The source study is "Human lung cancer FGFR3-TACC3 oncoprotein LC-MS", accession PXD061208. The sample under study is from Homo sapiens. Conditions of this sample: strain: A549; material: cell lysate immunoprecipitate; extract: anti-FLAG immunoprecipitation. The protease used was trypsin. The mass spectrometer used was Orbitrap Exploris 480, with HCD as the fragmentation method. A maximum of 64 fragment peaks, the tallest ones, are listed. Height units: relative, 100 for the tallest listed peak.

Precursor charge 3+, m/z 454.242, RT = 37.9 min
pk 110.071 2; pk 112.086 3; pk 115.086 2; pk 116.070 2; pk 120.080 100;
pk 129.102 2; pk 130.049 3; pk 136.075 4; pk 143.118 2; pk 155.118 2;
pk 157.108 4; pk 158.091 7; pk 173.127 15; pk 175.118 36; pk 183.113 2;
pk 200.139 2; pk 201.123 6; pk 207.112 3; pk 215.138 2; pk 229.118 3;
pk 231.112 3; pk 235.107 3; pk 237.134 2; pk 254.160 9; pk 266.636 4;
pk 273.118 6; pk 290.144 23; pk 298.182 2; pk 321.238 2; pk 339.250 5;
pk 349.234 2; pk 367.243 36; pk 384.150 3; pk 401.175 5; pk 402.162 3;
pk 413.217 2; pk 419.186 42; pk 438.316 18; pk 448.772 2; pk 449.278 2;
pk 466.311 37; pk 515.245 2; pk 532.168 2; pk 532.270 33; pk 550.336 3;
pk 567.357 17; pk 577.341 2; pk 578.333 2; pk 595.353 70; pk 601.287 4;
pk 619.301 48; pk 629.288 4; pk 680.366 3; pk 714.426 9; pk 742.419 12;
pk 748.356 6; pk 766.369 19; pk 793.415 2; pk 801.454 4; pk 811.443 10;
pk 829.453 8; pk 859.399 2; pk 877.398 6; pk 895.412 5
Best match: RPIVEFSLEDR
Conf.: 0.99
Lower-ranked matches: -
Share of listed intensity explained: 92%
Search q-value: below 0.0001
Protein: RNA-binding protein 28 (RBM28, Q9NW13)
Position in protein: 572-582
Stretches of unproven order: R1-P2
Marked peaks:
mz,ion
175.118,y1 +R
290.144,y2 +D
419.186,y3 +E
532.270,y4 +L
266.636,y4(2+)
619.301,y5 +S
766.369,y6 +F
895.412,y7 +E
254.160,b2 +RP
367.243,b3 +I
466.311,b4 +V
595.353,b5 +E
298.182,b5(2+)
742.419,b6 +F
829.453,b7 +S
157.108,y1-H2O
158.091,y1-NH3
273.118,y2-NH3
401.175,y3-H2O
402.162,y3-NH3
515.245,y4-NH3
601.287,y5-H2O
748.356,y6-H2O
877.398,y7-H2O
237.134,b2-NH3
349.234,b3-H2O
577.341,b5-H2O
811.443,b7-H2O
339.250,a3
438.316,a4
567.357,a5
714.426,a6
801.454,a7
173.127,SL-CO internal
183.113,SL-H2O internal
201.123,SL internal
207.112,FS-CO internal
229.118,VE internal
235.107,FS internal
112.086,immonium R-NH3
120.080,immonium F